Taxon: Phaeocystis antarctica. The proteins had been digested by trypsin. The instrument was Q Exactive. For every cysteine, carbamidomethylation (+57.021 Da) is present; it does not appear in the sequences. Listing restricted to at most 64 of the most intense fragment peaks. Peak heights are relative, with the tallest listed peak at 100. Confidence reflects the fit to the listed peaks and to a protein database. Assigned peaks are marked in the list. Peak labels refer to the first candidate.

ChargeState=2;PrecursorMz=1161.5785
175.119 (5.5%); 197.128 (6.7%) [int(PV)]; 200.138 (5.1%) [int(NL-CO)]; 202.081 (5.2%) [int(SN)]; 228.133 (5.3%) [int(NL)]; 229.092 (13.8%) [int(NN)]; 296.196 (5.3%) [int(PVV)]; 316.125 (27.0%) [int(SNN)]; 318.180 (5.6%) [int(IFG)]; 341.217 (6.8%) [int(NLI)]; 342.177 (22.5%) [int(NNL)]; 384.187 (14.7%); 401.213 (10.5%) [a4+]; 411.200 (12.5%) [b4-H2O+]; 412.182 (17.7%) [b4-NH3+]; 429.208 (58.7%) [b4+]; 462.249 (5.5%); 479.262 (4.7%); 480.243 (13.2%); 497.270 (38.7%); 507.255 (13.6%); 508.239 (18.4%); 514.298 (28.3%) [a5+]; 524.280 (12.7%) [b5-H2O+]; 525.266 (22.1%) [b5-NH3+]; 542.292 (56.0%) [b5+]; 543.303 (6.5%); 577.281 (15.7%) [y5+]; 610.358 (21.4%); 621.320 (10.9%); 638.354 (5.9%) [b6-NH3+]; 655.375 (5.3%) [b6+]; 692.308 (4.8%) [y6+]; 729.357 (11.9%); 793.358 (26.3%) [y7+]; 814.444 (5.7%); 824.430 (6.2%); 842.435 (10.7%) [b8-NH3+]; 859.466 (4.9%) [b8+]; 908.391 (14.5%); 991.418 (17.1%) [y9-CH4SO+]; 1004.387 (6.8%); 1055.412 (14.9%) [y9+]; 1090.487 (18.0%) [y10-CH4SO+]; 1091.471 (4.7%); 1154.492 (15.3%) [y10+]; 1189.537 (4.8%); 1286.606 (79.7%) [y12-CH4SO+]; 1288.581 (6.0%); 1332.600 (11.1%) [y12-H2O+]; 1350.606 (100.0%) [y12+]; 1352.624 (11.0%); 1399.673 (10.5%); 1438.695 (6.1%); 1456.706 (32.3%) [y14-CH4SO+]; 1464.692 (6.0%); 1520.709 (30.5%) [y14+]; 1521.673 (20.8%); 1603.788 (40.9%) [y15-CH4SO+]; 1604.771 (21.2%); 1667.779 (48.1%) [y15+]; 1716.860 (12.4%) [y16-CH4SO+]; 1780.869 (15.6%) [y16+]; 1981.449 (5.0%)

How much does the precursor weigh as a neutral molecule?
(m/z − 1.00728) × 2 = 2321.142 Da.

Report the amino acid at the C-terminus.
K (lysine).

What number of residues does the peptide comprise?
A total of 21 residues.

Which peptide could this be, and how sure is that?
#1 LSNNLIFGLPVVM[Oxidation]DTDDDSIK	0.99

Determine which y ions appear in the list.
y5, y6, y7, y9, y10, y12, y14, y15 and y16.

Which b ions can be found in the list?
b4, b5, b6 and b8.

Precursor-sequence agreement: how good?
The error is -1.6 ppm, given a calculated m/z of 1161.5803.